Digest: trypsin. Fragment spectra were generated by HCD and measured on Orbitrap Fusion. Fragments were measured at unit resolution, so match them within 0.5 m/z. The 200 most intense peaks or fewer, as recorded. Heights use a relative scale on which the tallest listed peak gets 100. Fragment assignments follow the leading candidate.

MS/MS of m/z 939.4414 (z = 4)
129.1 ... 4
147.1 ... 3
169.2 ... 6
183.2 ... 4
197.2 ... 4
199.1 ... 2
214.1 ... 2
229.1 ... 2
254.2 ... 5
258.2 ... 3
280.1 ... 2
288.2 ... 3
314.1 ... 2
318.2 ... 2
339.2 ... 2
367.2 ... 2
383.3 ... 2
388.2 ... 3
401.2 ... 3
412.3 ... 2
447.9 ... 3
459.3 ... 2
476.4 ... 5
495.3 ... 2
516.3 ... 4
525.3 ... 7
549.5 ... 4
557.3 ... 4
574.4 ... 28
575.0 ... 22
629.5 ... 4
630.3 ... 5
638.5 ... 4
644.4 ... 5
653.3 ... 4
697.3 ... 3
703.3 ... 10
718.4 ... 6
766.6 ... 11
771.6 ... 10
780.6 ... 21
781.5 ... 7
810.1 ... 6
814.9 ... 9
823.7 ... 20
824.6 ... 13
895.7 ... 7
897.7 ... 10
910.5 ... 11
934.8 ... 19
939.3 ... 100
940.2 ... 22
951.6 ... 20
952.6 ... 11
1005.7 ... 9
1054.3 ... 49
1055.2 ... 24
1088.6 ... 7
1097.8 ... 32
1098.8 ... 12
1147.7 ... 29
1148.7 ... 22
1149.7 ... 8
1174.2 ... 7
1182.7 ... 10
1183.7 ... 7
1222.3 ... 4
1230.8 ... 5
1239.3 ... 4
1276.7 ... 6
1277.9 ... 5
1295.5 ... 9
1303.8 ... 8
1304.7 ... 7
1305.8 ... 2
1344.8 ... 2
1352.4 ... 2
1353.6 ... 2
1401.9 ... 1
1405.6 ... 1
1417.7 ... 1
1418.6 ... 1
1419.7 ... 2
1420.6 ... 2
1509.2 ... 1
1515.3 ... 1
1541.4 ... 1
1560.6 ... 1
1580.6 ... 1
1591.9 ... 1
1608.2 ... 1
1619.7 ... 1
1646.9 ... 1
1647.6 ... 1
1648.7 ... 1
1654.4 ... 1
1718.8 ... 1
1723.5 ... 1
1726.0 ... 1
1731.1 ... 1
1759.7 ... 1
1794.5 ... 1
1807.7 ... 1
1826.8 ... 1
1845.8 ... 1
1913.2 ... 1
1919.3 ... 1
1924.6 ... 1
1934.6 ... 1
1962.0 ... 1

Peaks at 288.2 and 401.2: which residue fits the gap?
The distance between the peaks is 113.0, which fits the residue mass of leucine or isoleucine (L/I), 113.1.

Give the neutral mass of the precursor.
First m/z − 1.00728, then × 4: 3753.736 Da.

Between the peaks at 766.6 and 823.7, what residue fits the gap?
The gap comes to 57.1. The residue that fits is glycine (G), residue mass 57.0.

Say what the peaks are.
147.1,y1 +K
388.2,y3 +LQ
525.3,y4 +H
653.3,y5 +Q
766.6,y6 +I
823.7,y7 +G
412.3,y7^2+
447.9,y8^2+ +A
951.6,y9 +G
476.4,y9^2+
1147.7,y11 +PV
574.4,y11^2+
1276.7,y12 +E
897.7,y17^2+
1054.3,y20^2+ +PSE
703.3,y20^3+
1097.8,y21^2+ +S
288.2,b3 +ESA
401.2,b4 +L
557.3,b5 +R
644.4,b6 +S
1962.0,b19
258.2,y2-17
1088.6,y21-18^2+
199.1,b2-18
383.3,b4-18
1230.8,b12-18
1005.7,y19^2+ or y29^3+
824.6,y7 M+1
952.6,y9 M+1
1148.7,y11 M+1
1277.9,y12 M+1

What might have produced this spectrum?
ESALRSPCSSTEPLCSPSESDSDLEPVGAGIQHLQK
Confidence: secure, 99%